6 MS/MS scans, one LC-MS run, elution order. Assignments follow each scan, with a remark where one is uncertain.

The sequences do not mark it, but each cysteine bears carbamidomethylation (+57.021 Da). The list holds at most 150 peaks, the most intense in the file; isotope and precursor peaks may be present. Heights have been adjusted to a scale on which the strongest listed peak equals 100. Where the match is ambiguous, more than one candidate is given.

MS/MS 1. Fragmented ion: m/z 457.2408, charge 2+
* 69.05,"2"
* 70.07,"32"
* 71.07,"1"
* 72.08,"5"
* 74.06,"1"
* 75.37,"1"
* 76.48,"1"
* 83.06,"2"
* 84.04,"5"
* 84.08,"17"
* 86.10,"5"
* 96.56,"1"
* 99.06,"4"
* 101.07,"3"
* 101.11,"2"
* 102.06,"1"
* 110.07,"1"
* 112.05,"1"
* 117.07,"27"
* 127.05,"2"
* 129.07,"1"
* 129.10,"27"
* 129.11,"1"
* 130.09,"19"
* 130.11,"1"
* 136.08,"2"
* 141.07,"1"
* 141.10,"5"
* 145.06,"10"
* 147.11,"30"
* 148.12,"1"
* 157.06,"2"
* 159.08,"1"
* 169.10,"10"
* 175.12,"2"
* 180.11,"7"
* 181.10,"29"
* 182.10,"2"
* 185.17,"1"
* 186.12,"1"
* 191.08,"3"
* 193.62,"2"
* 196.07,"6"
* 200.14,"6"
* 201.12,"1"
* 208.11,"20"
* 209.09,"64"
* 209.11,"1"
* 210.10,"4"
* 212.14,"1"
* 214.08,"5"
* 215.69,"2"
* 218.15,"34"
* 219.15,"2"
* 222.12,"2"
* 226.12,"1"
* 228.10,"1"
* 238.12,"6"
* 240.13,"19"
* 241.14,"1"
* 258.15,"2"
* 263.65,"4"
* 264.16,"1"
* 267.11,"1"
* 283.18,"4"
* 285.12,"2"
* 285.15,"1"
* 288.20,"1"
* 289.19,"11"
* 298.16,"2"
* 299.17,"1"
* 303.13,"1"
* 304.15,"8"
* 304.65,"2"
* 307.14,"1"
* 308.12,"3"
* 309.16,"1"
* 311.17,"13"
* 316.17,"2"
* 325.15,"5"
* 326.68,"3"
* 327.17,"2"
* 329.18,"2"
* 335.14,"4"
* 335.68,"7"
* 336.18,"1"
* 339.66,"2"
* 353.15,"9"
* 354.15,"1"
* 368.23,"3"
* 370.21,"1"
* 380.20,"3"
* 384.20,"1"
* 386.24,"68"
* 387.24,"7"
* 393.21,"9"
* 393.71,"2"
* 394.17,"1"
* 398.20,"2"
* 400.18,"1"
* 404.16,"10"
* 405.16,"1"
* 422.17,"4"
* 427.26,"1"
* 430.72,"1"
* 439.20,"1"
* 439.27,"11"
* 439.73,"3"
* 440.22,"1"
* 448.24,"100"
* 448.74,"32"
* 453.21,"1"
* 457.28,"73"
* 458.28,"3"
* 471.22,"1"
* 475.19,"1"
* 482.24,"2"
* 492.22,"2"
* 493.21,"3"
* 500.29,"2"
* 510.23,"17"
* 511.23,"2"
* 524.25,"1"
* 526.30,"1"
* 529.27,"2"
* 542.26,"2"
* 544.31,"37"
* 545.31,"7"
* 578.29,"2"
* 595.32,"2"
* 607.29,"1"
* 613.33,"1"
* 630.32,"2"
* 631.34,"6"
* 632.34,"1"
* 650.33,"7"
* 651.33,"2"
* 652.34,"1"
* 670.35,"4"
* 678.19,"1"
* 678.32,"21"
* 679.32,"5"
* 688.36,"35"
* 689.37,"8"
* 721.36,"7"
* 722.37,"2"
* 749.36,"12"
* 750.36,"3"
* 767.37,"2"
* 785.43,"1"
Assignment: QPGSSAPAAK
Chance of being right: 0.99
Precursor error: +0.6 ppm
From protein: Phosphoenolpyruvate carboxykinase (ATP) (pckA, D8DZS4)
Protein's organism: Segatella baroniae
Annotated peaks:
  147.11 y1+
  218.15 y2+
  289.19 y3+
  386.24 y4+
  544.31 y6+
  631.34 y7+
  316.17 y7++
  688.36 y8+
  393.21 y9++
  226.12 b2+
  767.37 b9+
  129.10 y1-H2O+
  130.09 y1-NH3+
  200.14 y2-H2O+
  201.12 y2-NH3+
  368.23 y4-H2O+
  526.30 y6-H2O+
  263.65 y6-H2O++
  613.33 y7-H2O+
  670.35 y8-H2O+
  335.68 y8-H2O++
  384.20 y9-H2O++
  208.11 b2-H2O+
  209.09 b2-NH3+
  353.15 b4-NH3+
  439.20 b5-H2O+
  510.23 b6-H2O+
  607.29 b7-H2O+
  678.32 b8-H2O+
  749.36 b9-H2O+
  101.07 a1+
  448.24 precursor-H2O++
  117.07 int. GS-CO
  127.05 int. GS-H2O
  141.07 int. SA-H2O
  141.10 int. AP-CO
  145.06 int. GS
  159.08 int. SA
  169.10 int. AP
  240.13 int. APA
  303.13 int. GSSA
  311.17 int. APAA
  327.17 int. SAPA
  400.18 int. PGSSA
  70.07 immonium P
  84.04 immonium Q-NH3
  84.08 immonium K-NH3
  101.11 immonium K
  71.07 immonium P isotope
  130.11 y1-H2O+ isotope
  148.12 y1+ isotope
  209.11 b2-H2O+ isotope
  210.10 b2-NH3+ isotope
  219.15 y2+ isotope
  241.14 int. APA isotope
  264.16 y6-H2O++ isotope
  336.18 y8-H2O++ isotope
  354.15 b4-NH3+ isotope
  387.24 y4+ isotope
  393.71 y9++ isotope
  448.74 precursor-H2O++ isotope
  511.23 b6-H2O+ isotope
  545.31 y6+ isotope
  632.34 y7+ isotope
  679.32 b8-H2O+ isotope
  689.37 y8+ isotope
  750.36 b9-H2O+ isotope

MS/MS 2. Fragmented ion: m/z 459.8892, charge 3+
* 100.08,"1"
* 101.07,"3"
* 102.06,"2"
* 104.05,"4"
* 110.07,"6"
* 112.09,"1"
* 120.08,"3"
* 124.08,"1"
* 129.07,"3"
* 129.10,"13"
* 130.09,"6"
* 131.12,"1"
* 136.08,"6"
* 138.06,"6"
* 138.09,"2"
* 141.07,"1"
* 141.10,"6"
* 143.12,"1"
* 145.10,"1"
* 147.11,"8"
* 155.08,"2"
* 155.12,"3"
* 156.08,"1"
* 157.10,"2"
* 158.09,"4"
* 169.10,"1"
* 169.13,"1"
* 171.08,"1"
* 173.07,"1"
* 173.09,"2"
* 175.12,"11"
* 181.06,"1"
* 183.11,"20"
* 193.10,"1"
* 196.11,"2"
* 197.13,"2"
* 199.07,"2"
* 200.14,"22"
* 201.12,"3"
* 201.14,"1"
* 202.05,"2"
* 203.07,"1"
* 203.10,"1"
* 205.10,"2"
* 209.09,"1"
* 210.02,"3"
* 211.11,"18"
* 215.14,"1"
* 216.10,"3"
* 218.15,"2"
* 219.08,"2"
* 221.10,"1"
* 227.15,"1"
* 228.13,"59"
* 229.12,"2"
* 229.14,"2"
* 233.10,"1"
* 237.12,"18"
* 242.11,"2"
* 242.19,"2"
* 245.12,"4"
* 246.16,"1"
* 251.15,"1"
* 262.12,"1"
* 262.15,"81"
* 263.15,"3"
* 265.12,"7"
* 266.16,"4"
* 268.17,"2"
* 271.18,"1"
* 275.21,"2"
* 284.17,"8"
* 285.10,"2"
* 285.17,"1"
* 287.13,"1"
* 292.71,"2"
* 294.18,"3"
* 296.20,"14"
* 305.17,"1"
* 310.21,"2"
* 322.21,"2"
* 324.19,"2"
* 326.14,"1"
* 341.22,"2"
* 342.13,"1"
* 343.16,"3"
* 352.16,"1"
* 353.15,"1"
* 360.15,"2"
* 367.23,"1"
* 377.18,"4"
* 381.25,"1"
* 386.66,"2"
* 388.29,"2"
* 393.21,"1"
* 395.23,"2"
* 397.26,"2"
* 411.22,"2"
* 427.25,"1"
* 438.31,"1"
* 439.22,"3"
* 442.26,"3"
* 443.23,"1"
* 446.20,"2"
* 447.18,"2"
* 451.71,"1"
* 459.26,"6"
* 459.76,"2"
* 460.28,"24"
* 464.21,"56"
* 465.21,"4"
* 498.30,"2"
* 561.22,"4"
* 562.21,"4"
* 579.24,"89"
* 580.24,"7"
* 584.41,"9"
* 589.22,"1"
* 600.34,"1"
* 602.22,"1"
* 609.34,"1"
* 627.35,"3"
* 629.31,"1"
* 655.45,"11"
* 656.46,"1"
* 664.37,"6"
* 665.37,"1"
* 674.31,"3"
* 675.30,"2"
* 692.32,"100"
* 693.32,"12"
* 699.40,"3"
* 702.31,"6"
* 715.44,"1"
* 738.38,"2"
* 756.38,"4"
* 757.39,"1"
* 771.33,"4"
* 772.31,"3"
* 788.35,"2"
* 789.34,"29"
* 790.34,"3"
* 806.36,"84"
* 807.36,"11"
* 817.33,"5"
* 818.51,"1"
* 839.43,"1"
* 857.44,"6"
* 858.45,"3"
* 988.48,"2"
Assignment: TNATMTEETIHK via the M+2 peak
Chance of being right: 0.90
From protein: Adenylosuccinate lyase (purB, D8DZV1)
Protein's organism: Segatella baroniae
Annotated peaks:
  147.11 y1+
  284.17 y2+
  397.26 y3+
  498.30 y4+
  627.35 y5+
  857.44 y7+
  988.48 y8+
  216.10 b2+
  287.13 b3+
  129.10 y1-H2O+
  130.09 y1-NH3+
  266.16 y2-H2O+
  609.34 y5-H2O+
  305.17 y5-H2O++
  738.38 y6-H2O+
  839.43 y7-H2O+
  199.07 b2-NH3+
  102.06 immonium E
  104.05 immonium M
  110.07 immonium H
  285.17 y2+ isotope

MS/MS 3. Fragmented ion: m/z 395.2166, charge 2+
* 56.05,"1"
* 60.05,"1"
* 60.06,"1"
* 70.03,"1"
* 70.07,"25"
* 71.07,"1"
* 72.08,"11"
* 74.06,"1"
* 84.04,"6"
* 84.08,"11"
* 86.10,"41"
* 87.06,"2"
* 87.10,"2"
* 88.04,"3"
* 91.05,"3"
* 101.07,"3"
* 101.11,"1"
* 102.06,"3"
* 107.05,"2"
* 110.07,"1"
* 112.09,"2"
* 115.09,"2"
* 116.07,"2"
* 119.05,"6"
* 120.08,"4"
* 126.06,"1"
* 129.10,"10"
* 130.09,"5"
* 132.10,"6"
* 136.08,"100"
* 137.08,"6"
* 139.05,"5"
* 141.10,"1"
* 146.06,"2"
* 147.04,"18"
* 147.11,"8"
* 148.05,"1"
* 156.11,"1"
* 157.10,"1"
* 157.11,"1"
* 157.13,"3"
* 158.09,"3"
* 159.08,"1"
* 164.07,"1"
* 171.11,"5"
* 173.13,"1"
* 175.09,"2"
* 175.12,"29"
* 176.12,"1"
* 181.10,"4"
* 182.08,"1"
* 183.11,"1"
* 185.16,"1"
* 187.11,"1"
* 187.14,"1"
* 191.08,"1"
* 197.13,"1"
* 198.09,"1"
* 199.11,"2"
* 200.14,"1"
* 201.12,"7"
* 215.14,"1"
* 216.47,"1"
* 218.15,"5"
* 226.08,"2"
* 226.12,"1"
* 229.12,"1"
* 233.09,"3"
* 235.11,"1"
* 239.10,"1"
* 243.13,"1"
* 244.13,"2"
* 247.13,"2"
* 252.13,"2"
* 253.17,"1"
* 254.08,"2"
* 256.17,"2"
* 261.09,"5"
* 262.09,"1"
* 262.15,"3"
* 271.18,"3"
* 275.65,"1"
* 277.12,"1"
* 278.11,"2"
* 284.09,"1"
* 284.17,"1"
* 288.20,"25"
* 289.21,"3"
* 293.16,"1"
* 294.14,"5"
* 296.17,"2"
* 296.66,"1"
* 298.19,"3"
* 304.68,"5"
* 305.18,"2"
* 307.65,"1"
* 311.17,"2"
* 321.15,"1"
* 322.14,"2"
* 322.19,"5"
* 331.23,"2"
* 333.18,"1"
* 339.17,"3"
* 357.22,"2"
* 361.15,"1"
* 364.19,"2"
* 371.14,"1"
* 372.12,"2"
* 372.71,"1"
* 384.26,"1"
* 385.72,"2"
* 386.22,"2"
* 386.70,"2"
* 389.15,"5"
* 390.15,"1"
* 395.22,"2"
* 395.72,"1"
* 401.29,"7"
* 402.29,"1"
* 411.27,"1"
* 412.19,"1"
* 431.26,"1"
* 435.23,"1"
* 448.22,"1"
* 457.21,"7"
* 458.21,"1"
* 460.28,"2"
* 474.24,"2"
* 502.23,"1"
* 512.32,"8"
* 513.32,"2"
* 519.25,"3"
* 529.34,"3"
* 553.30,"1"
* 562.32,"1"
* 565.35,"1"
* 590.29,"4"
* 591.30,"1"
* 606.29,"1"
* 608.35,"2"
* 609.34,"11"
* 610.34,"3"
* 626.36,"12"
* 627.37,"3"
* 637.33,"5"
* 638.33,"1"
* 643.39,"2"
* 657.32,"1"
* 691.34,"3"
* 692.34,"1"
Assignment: unassigned

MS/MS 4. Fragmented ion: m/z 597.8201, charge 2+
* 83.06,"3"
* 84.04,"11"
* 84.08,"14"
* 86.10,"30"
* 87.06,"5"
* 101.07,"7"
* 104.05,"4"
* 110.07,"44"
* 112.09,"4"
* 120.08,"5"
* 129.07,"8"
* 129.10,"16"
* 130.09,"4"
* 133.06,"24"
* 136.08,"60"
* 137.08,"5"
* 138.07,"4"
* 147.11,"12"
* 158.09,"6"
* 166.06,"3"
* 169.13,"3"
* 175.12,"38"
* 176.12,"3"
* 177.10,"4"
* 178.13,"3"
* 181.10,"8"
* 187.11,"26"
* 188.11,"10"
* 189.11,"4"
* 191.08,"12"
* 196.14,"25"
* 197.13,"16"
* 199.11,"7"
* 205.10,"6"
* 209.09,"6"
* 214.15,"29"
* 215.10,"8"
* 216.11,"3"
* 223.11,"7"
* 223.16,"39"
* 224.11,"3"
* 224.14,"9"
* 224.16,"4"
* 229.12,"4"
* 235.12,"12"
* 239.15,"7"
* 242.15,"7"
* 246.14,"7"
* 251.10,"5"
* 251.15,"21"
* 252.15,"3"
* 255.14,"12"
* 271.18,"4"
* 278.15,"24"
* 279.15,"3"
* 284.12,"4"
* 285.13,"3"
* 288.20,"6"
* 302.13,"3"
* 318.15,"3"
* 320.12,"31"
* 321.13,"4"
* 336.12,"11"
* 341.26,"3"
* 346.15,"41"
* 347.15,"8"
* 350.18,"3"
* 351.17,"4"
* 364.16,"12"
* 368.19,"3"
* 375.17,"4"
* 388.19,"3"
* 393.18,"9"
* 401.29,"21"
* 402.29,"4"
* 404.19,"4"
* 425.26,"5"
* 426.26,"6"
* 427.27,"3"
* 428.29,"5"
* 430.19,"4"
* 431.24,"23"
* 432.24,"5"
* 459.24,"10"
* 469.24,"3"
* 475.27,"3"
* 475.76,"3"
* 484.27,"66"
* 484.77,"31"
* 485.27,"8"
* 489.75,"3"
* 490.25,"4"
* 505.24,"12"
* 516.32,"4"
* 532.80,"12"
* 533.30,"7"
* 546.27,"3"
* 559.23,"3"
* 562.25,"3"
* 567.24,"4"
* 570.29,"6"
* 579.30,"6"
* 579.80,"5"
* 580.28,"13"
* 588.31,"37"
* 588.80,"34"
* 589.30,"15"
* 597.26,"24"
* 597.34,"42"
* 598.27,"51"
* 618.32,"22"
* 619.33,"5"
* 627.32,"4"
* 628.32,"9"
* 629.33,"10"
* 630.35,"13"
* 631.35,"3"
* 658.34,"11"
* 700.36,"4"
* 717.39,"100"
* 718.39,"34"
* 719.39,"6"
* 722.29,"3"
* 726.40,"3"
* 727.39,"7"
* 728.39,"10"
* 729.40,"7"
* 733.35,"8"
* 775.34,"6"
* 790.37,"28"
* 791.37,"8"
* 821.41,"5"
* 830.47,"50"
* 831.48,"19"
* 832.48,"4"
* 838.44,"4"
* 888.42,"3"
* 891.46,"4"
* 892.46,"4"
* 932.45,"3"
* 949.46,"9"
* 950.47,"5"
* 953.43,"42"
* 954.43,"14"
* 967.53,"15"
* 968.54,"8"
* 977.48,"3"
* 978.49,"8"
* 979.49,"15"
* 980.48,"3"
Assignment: EPHISNDIIR via the M+1 peak
Chance of being right: 0.99
From protein: Cardiolipin synthase (cls, D8DWP6)
Protein's organism: Segatella baroniae
Annotated peaks:
  175.12 y1+
  288.20 y2+
  401.29 y3+
  516.32 y4+
  630.35 y5+
  717.39 y6+
  830.47 y7+
  967.53 y8+
  484.27 y8++
  532.80 y9++
  364.16 b3+
  158.09 y1-NH3+
  271.18 y2-NH3+
  700.36 y6-NH3+
  475.27 y8-H2O++
  209.09 b2-H2O+
  346.15 b3-H2O+
  459.24 b4-H2O+
  546.27 b5-H2O+
  775.34 b7-H2O+
  888.42 b8-H2O+
  199.11 a2+
  588.31 precursor-H2O++
  588.80 precursor-NH3++
  223.16 int. HI-CO
  229.12 int. DI
  235.12 int. PH
  251.15 int. HI
  430.19 int. ISND
  84.04 immonium E-H2O
  86.10 immonium L/I
  87.06 immonium N
  110.07 immonium H
  112.09 immonium R-NH3
  176.12 y1+ isotope
  252.15 int. HI isotope
  347.15 b3-H2O+ isotope
  402.29 y3+ isotope
  475.76 y8-H2O++ isotope
  484.77 y8++ isotope
  485.27 y8++ 2nd isotope
  533.30 y9++ isotope
  589.30 precursor-NH3++ isotope
  631.35 y5+ isotope
  718.39 y6+ isotope
  719.39 y6+ 2nd isotope
  831.48 y7+ isotope
  832.48 y7+ 2nd isotope
  968.54 y8+ isotope

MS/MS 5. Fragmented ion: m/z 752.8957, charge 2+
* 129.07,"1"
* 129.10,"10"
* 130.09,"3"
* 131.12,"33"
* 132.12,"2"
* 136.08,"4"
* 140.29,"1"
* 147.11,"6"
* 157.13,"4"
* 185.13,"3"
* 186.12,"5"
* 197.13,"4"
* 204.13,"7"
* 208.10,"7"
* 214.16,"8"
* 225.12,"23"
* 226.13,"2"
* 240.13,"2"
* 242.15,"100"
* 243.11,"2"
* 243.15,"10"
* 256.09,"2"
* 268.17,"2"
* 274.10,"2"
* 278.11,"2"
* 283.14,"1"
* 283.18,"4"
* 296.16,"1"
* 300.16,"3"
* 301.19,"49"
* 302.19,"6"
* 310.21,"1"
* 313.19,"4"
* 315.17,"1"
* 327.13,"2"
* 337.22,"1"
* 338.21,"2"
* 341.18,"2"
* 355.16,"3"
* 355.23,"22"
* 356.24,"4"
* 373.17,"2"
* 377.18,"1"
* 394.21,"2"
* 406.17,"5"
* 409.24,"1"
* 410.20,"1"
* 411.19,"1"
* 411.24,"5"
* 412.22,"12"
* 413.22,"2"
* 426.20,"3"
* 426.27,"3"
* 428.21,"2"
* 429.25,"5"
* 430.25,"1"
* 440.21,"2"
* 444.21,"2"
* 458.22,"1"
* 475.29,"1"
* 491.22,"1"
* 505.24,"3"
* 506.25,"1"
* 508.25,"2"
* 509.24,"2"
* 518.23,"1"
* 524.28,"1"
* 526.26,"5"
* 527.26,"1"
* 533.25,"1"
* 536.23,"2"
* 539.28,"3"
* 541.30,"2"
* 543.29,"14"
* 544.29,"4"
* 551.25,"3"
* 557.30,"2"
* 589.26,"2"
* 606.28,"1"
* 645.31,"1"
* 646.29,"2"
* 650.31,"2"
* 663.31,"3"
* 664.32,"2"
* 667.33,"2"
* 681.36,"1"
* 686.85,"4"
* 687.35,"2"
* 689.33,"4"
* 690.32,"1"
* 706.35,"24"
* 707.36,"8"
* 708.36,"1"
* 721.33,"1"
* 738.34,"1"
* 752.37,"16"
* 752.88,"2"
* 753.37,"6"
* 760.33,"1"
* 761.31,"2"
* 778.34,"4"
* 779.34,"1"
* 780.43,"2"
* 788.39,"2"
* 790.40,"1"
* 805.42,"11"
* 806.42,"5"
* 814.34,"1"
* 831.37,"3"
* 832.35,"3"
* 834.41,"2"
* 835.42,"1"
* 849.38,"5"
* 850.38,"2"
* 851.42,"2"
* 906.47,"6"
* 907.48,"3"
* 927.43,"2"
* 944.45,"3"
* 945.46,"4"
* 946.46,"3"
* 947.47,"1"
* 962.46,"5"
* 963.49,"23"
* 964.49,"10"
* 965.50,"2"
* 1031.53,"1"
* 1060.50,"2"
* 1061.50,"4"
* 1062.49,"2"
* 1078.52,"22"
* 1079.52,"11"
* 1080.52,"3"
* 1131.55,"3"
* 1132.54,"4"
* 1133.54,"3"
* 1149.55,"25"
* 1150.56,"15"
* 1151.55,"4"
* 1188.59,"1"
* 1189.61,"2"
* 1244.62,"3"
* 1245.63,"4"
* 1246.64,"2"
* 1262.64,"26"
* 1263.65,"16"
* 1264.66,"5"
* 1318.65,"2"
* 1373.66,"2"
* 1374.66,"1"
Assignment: LQLADGTVYNQPGK via the M+1 peak
Chance of being right: 0.99
From protein: Multidrug resistance protein, AcrA/AcrE family (mtrC, D8DVS2)
Protein's organism: Segatella baroniae
Annotated peaks:
  147.11 y1+
  204.13 y2+
  301.19 y3+
  429.25 y4+
  543.29 y5+
  706.35 y6+
  805.42 y7+
  906.47 y8+
  963.49 y9+
  1078.52 y10+
  1149.55 y11+
  1262.64 y12+
  242.15 b2+
  355.23 b3+
  426.27 b4+
  541.30 b5+
  129.10 y1-H2O+
  130.09 y1-NH3+
  186.12 y2-H2O+
  283.18 y3-H2O+
  411.24 y4-H2O+
  412.22 y4-NH3+
  526.26 y5-NH3+
  689.33 y6-NH3+
  788.39 y7-NH3+
  1060.50 y10-H2O+
  1061.50 y10-NH3+
  1131.55 y11-H2O+
  1132.54 y11-NH3+
  1244.62 y12-H2O+
  686.85 y13-H2O++
  225.12 b2-NH3+
  337.22 b3-H2O+
  338.21 b3-NH3+
  409.24 b4-NH3+
  524.28 b5-NH3+
  681.36 b7-H2O+
  780.43 b8-H2O+
  214.16 a2+
  157.13 int. LA-CO
  185.13 int. LA
  243.11 int. NQ
  256.09 int. DGT-H2O
  274.10 int. DGT
  278.11 int. YN
  283.14 int. QPG
  300.16 int. LAD
  313.19 int. QLA
  373.17 int. DGTV
  377.18 int. VYN
  406.17 int. YNQ
  428.21 int. QLAD
  505.24 int. VYNQ
  136.08 immonium Y
  226.13 b2-NH3+ isotope
  243.15 b2+ isotope
  302.19 y3+ isotope
  356.24 b3+ isotope
  413.22 y4-NH3+ isotope
  430.25 y4+ isotope
  527.26 y5-NH3+ isotope
  544.29 y5+ isotope
  687.35 y13-H2O++ isotope
  707.36 y6+ isotope
  708.36 y6+ 2nd isotope
  806.42 y7+ isotope
  907.48 y8+ isotope
  964.49 y9+ isotope
  965.50 y9+ 2nd isotope
  1062.49 y10-NH3+ isotope
  1079.52 y10+ isotope
  1080.52 y10+ 2nd isotope
  1133.54 y11-NH3+ isotope
  1150.56 y11+ isotope
  1151.55 y11+ 2nd isotope
  1245.63 y12-H2O+ isotope
  1246.64 y12-H2O+ 2nd isotope
  1263.65 y12+ isotope
  1264.66 y12+ 2nd isotope

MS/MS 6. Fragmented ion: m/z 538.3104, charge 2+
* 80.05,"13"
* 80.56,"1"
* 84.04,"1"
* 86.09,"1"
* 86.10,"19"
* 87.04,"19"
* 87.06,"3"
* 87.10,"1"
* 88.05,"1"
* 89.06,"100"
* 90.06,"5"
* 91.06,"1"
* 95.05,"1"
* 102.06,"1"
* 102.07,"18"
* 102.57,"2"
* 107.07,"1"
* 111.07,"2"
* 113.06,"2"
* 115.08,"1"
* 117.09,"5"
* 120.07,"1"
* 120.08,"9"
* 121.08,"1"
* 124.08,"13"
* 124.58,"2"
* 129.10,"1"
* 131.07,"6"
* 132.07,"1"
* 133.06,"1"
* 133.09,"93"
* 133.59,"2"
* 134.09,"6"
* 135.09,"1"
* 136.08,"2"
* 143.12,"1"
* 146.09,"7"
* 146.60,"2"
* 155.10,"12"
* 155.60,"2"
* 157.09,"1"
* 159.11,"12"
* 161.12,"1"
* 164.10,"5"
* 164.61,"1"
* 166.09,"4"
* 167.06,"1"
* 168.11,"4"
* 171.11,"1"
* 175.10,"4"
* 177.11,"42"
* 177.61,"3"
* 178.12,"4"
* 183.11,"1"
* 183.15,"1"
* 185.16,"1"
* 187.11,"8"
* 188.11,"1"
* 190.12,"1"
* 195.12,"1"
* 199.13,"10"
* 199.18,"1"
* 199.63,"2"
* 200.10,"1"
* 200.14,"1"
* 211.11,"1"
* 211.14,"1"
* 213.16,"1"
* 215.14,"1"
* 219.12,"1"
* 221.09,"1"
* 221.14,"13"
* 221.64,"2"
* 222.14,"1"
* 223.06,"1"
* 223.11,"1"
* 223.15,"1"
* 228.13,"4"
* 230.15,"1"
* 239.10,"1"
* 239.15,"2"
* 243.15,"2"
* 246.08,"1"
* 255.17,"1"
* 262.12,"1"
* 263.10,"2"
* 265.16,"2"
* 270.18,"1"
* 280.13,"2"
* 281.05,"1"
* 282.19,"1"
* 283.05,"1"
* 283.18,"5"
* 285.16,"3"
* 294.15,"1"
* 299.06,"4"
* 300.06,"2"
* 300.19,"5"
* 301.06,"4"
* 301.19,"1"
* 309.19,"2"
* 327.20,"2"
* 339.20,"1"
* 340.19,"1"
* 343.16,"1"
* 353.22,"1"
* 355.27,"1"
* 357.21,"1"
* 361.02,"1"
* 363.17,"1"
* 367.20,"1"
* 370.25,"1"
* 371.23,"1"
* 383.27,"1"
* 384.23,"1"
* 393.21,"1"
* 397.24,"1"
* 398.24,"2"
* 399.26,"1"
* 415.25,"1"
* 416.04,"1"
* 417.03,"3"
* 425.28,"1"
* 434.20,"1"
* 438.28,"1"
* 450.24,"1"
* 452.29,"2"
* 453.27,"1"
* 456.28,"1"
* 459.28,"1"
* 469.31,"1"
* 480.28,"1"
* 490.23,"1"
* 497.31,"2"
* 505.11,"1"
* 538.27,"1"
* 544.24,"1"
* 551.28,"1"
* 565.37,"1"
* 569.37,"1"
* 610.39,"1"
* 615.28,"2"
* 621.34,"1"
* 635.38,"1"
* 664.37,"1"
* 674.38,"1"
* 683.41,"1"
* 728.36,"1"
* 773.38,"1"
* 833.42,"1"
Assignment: SVIVGLNLNF
Chance of being right: 0.80
Other contenders: none of these (0.20)
Annotated peaks:
  166.09 y1+
  280.13 y2+
  393.21 y3+
  187.11 b2+
  300.19 b3+
  399.26 b4+
  456.28 b5+
  569.37 b6+
  683.41 b7+
  262.12 y2-H2O+
  263.10 y2-NH3+
  490.23 y4-NH3+
  282.19 b3-H2O+
  438.28 b5-H2O+
  159.11 a2+
  86.10 immonium L/I
  87.06 immonium N
  120.08 immonium F
  87.10 immonium L/I isotope
  121.08 immonium F isotope
  188.11 b2+ isotope
  301.19 b3+ isotope

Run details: Species sampled: Segatella baroniae B14. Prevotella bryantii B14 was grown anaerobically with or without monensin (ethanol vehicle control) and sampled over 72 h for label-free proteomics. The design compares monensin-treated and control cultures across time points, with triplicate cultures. Sample conditions: strain: B14; material: cells; medium: M2-B. enzyme=trypsin. The instrument in this experiment was Q Exactive HF; ions were fragmented by HCD.